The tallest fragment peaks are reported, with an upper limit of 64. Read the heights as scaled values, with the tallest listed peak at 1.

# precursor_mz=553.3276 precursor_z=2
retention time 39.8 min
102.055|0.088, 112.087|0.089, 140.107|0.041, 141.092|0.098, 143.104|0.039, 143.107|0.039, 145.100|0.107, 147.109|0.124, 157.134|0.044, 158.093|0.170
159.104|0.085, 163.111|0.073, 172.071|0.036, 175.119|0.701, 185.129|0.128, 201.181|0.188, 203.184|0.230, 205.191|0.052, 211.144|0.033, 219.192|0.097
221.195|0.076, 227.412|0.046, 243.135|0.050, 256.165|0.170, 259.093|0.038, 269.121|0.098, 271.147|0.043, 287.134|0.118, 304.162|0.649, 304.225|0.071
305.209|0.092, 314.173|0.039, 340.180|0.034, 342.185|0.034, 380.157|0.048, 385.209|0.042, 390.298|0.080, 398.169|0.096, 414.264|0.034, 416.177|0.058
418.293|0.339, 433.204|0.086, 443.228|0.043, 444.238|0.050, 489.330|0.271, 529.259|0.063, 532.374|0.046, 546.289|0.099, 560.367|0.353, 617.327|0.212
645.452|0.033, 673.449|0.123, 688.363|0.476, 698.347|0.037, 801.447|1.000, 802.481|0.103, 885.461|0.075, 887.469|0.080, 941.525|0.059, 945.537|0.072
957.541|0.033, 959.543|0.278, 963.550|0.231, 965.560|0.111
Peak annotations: 175.119 -> y1 +R, 304.162 -> y2 +E, 433.204 -> y3 +E, 546.289 -> y4 +L, 617.327 -> y5 +A, 688.363 -> y6 +A, 418.293 -> b1 +[iTRAQ8plex]-L, 489.330 -> b2 +A, 560.367 -> b3 +A, 673.449 -> b4 +L, 158.093 -> y1-17, 287.134 -> y2-17, 416.177 -> y3-17, 529.259 -> y4-17, 390.298 -> a1, 532.374 -> a3, 157.134 -> internal AL-28, 185.129 -> internal AL, 243.135 -> internal LE, 256.165 -> internal AAL, 259.093 -> internal EE, 314.173 -> internal ALE, 385.209 -> internal AALE, 102.055 -> imm E, 112.087 -> imm R-17
ID: [iTRAQ8plex]-LAALEER
Chance of being right: 0.99
Modified residues: an iTRAQ 8-plex tag on the N-terminus
Theoretical neutral mass: 1104.6446 Da
Matched intensity: 52%
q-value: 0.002
Measured neutral mass: 1104.641 Da
Residues the ladder does not order: none

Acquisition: Biological source: Capra hircus. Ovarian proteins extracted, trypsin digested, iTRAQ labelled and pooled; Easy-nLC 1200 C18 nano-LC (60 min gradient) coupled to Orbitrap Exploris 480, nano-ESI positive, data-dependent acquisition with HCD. Conditions of this sample: strain: Anhui white goat; material: ovary; itraq mix: prepubertal and pubertal ovaries. The digest was prepared with trypsin.